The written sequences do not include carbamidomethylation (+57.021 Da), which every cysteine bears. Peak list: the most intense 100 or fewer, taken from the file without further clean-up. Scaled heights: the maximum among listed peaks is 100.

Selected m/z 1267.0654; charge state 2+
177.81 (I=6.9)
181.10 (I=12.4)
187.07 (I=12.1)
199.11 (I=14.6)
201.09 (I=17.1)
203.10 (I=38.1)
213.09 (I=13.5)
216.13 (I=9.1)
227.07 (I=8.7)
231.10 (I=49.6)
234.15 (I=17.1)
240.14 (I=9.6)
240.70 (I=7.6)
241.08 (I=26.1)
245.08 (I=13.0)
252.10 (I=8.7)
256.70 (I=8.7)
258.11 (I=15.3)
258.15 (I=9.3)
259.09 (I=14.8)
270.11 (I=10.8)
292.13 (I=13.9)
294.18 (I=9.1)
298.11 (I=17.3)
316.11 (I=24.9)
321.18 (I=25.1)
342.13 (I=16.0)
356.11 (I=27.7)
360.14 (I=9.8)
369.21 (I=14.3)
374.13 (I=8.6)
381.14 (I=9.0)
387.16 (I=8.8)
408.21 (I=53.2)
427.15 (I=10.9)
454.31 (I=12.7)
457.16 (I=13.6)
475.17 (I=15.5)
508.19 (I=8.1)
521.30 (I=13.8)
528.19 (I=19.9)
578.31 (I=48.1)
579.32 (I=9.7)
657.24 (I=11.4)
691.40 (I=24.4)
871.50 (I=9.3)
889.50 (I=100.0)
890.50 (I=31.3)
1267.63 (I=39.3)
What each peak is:
m/z 181.10: int PT-H2O
m/z 187.07: int DA
m/z 199.11: int PT
m/z 201.09: int AE
m/z 203.10: a2
m/z 213.09: b2-H2O
m/z 216.13: y2-H2O
m/z 227.07: int ED-H2O
m/z 231.10: b2
m/z 234.15: y2
m/z 240.14: int GLS-H2O
m/z 241.08: int EE-H2O
m/z 245.08: int ED
m/z 258.11: int QE
m/z 258.15: int GLS
m/z 259.09: int EE
m/z 292.13: int YQ
m/z 298.11: int EDA-H2O
m/z 316.11: int EDA
m/z 321.18: y3
m/z 342.13: b3-H2O
m/z 360.14: b3
m/z 369.21: int PTLG
m/z 408.21: y4
m/z 457.16: b4-H2O
m/z 475.17: b4
m/z 521.30: y5
m/z 528.19: b5-H2O
m/z 578.31: y6
m/z 579.32: y6 iso1
m/z 657.24: b6-H2O
m/z 691.40: y7
m/z 871.50: y9-H2O
m/z 889.50: y9
m/z 890.50: y9 iso1
Leading candidate: TEEDAEASYQEDFEPTLGLSSSK - 90%
Mods: none
Chemical formula: C107H161N25O46
Monoisotopic mass: 2532.1028 Da
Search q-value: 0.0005
Protein match: Uncharacterized protein (CHLRE_11g477100v5, A0A2K3D8F0)
Protein positions: 149-171
Order not fixed by the main ion series: T1-E2, A5-E14, P15-T16, S22-K23

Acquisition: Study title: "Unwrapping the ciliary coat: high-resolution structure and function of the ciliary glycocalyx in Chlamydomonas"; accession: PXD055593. The sample was obtained from Chlamydomonas reinhardtii. The sample: strain: M32; genotype: wild type; material: isolated cilia. Protease for the digest: trypsin. For these measurements the instrument was Q Exactive HF and fragmentation was done by HCD.